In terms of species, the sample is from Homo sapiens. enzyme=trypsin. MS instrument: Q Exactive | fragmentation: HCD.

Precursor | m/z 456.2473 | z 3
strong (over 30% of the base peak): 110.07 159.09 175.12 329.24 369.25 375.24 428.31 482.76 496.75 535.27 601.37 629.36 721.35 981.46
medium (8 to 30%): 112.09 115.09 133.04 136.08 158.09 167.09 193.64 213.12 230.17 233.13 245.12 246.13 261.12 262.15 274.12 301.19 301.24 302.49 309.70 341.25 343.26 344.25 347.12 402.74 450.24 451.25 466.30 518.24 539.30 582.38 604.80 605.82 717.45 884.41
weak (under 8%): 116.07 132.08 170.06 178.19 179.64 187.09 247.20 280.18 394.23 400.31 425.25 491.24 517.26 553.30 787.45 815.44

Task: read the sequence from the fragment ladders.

The precursor ion at m/z 456.2473 carries charge 3+, so its neutral mass is 1365.720 Da.

y ladder, read from the C-terminal end, beginning with water plus a proton (19.018):
y1 175.12: +156.10 = R
y2 262.15: +87.03 = S
y3 375.24: +113.09 = L/I
y4 535.27: +160.03 = C(+57.02)
y5 721.35: +186.08 = W
y6 884.41: +163.06 = Y
y7 981.46: +97.05 = P
Whole peptide (MH+) minus the last y ion: 385.27 = R with the terminal +229.16

The peptide comes out as [+229.1629]-RPYWC[+57.0215]ISR, calculated mass 1365.718 Da. The masses do not tell L from I, so that choice is not read from the ladders.

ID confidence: 99%
Peak identities: y1 = 175.12, y2 = 262.15, y3 = 375.24, y4 = 535.27, y5 = 721.35, y6 = 884.41, y7 = 981.46, y7++ = 491.24, b1++ = 193.64, b5++ = 496.75, b6++ = 553.30, y1-NH3 = 158.09, y2-NH3 = 245.12, y4-H2O = 517.26, y4-NH3 = 518.24, b2-NH3 = 466.30, b3-NH3 = 629.36, b4-NH3 = 815.44, precursor-H2O+++ = 450.24, PY-CO internal = 233.13, C[+57.0215]I-CO internal = 246.13, PY internal = 261.12, C[+57.0215]I internal = 274.12, WC[+57.0215] internal = 347.12, imm(R-NH3) = 112.09, imm(C(cam)) = 133.04, imm(Y) = 136.08, imm(W) = 159.09, intact tag = 230.17